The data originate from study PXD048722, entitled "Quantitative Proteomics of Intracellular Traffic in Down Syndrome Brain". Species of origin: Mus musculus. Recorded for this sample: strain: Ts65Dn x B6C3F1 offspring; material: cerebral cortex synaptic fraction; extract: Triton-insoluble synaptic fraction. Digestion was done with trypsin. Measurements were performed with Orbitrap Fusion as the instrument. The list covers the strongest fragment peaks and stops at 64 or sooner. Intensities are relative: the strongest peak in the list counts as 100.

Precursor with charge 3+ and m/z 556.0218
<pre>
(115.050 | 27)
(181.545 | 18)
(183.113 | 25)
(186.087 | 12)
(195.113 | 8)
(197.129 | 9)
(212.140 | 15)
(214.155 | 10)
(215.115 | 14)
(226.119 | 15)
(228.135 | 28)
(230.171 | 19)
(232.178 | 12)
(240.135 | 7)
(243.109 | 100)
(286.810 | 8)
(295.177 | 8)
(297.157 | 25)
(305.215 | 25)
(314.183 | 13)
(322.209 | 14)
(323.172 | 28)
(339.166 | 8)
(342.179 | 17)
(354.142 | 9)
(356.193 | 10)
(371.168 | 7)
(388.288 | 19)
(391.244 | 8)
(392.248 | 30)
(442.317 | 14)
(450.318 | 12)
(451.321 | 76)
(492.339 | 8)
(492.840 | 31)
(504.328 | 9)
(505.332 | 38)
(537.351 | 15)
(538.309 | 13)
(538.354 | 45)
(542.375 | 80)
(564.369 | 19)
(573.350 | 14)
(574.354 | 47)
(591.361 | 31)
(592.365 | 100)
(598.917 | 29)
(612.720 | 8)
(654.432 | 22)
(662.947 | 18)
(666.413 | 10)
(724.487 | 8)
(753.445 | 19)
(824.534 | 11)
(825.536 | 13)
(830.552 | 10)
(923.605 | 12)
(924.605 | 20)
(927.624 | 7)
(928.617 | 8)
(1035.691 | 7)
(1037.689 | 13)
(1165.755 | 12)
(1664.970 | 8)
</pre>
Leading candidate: GGQVQIVTK[TMTpro]K[TMTpro]
Estimated probability: 99%
Not ruled out: nothing close
Modified residues: a TMTpro tag on K9 and a TMTpro tag on K10
Formula: C62[13C]14H134N16[15N]4O20
Precursor mass error: +0.1 ppm
Explained intensity: 36%
Bonds covered: 8 of 9
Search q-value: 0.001
Protein: Microtubule-associated protein 2 (Map2, P20357)
Protein positions: 1690-1699
Measured neutral mass: 1665.044 Da
Residues whose order the peaks leave open: none
Annotation:
mz,ion
451.321,y1
442.317,y2^2+
492.840,y3^2+
542.375,y4^2+
598.917,y5^2+
662.947,y6^2+
115.050,b2
243.109,b3
342.179,b4
654.432,y6-NH3^2+
215.115,a3
314.183,a4
356.193,internal QVQ
305.215,tag ion